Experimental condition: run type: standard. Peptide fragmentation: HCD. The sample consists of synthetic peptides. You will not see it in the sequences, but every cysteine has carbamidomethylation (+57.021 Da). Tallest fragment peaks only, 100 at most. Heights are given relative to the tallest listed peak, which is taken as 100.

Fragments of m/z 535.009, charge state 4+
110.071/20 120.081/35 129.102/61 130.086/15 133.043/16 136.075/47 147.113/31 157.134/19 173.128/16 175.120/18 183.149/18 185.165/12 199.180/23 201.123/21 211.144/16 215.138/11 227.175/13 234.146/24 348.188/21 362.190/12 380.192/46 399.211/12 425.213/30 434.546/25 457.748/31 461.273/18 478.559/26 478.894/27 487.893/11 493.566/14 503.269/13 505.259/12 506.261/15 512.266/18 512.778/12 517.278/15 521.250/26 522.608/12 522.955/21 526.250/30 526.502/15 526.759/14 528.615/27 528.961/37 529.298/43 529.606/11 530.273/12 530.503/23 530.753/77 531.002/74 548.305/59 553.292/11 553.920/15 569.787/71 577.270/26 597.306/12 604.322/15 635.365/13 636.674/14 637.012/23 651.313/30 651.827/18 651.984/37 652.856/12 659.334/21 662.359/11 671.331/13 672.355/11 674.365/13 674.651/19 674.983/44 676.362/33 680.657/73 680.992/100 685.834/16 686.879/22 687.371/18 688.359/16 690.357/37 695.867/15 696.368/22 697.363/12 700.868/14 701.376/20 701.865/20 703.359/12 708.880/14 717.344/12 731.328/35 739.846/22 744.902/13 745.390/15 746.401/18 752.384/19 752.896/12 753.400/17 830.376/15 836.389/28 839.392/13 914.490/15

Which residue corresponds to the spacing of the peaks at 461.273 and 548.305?
The match is serine (S): gap 87.032, residue mass 87.032.

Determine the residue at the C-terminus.
K = lysine.

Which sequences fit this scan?
PSLRLFGDHDYCQSINSK (99%)

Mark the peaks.
680.992 = y17^3+ isotope, 530.753 = precursor-NH3^4+, 531.002 = precursor-NH3^4+ isotope, 680.657 = y17^3+, 569.787 = b10^2+, 129.102 = y1-H2O, 548.305 = y5, 136.075 = immonium Y, 380.192 = b10^3+, 731.328 = b12^2+, 120.081 = immonium F, 676.362 = y6, 147.113 = y1, 651.313 = b11^2+, 836.389 = y7, 434.546 = b11^3+, 234.146 = y2, 530.503 = precursor-H2O^4+, 659.334 = y6-NH3, 348.188 = y3, 110.071 = immonium H, 461.273 = y4, 512.266 = b9^2+, 133.043 = immonium C(cam), 130.086 = y1-NH3, 830.376 = b14-NH3^2+, 503.269 = b9-H2O^2+, 487.893 = b12^3+